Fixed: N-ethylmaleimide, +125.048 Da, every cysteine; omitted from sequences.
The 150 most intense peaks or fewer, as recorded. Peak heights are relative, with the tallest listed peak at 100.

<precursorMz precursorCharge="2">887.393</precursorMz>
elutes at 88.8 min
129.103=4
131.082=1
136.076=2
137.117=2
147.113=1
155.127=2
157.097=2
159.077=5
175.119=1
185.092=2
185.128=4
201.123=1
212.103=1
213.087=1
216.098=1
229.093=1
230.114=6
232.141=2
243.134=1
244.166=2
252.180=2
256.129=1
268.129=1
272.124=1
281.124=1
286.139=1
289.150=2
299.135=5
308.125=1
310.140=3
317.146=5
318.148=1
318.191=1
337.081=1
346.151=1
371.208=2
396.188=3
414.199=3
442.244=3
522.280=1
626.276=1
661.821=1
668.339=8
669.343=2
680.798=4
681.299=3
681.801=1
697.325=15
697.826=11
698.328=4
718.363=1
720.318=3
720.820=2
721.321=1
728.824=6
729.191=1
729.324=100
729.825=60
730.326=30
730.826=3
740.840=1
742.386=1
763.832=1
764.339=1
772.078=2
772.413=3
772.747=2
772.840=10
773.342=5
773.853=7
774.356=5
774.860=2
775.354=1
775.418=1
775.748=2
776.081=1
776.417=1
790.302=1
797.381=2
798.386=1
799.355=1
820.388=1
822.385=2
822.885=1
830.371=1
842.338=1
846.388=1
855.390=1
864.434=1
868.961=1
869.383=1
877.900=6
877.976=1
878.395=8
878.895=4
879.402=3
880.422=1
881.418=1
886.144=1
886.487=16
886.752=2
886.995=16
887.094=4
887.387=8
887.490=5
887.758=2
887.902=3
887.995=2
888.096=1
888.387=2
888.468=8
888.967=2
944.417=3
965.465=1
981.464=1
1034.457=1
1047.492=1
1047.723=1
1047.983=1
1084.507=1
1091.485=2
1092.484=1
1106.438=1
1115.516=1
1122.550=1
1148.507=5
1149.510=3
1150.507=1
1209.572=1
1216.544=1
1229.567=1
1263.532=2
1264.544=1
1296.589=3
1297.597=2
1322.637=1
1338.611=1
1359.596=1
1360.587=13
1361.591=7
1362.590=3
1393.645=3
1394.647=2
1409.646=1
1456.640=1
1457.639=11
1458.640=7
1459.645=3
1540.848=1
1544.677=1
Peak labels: y1 +R[Label:13C(6)15N(4)] at 185.128; y2 +W at 371.208; y3 +A at 442.244; y5 +PE at 668.339; y6 +E at 797.381; y7 +M[Oxidation] at 944.417; y8 +F at 1091.485; y9 +G at 1148.507; y10 +D at 1263.532; y11 +P at 1360.587; y11²⁺ at 680.798; y12 +P at 1457.639; y12²⁺ at 729.324; y13 +S at 1544.677; y13²⁺ at 772.840; b2 +TG at 159.077; b3 +A at 230.114; b4 +S at 317.146; b5 +P at 414.199; b7 +PD at 626.276; b9 +GF at 830.371; b11 +M[Oxidation]E at 1106.438; y7-CH4SO at 880.422; y9-CH4SO at 1084.507; y11-CH4SO at 1296.589; y12-CH4SO at 1393.645; y12-CH4SO²⁺ at 697.325; y12-H2O²⁺ at 720.318; y13-CH4SO²⁺ at 740.840; y13-H2O²⁺ at 763.832; y14-H2O²⁺ at 799.355; b3-H2O at 212.103; b4-H2O at 299.135; b5-H2O at 396.188; a2 at 131.082; a4 at 289.150; precursor-CH4SO²⁺ at 855.390; precursor-H2O²⁺ at 878.395; precursor²⁺ at 887.387; internal SP-CO at 157.097; internal SP at 185.092; internal PD at 213.087; internal GAS at 216.098; internal ASP at 256.129; internal PPD at 310.140; b4 isotope at 318.148; y5 isotope at 669.343; y11²⁺ isotope at 681.299; y11²⁺ 2nd isotope at 681.801; y12-CH4SO²⁺ isotope at 697.826; y12-CH4SO²⁺ 2nd isotope at 698.328; y12-H2O²⁺ isotope at 720.820; y12-H2O²⁺ 2nd isotope at 721.321; y12²⁺ isotope at 729.825; y12²⁺ 2nd isotope at 730.326; y12²⁺ 3rd isotope at 730.826; y13-H2O²⁺ isotope at 764.339; y13²⁺ isotope at 773.342; y6 isotope at 798.386; precursor-H2O²⁺ isotope at 878.895; precursor-H2O²⁺ 2nd isotope at 879.402; y8 isotope at 1092.484; y9 isotope at 1149.510; y9 2nd isotope at 1150.507; y10 isotope at 1264.544; y11-CH4SO isotope at 1297.597; y11 isotope at 1361.591; y11 2nd isotope at 1362.590; y12-CH4SO isotope at 1394.647; y12 isotope at 1458.640; y12 2nd isotope at 1459.645
Proposed sequence: TGASPPDGFM[Oxidation]EPEAWR[Label:13C(6)15N(4)] - 99%
PTMs: oxidation on M10 and a heavy SILAC label on R16; Chemical formula: C71[13C]6H110N16[15N]4O26S; Theoretical neutral mass: 1772.7704 Da; Explained intensity: 72%; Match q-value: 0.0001; Measured neutral mass: 1772.771 Da; Residues the ladder does not order: T1-G2, P12-E13

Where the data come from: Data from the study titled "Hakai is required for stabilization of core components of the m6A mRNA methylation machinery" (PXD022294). The sample material stems from Drosophila melanogaster. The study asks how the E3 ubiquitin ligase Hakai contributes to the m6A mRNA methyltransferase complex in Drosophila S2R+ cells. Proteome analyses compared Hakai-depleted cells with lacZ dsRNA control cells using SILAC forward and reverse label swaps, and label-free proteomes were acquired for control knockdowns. Sample conditions: strain: S2R+; material: cells; silac mix: Hakai knockdown (heavy) vs lacZ control knockdown (light), forward. Cleavage enzyme: trypsin. Spectra were recorded on Q Exactive Plus using HCD fragmentation.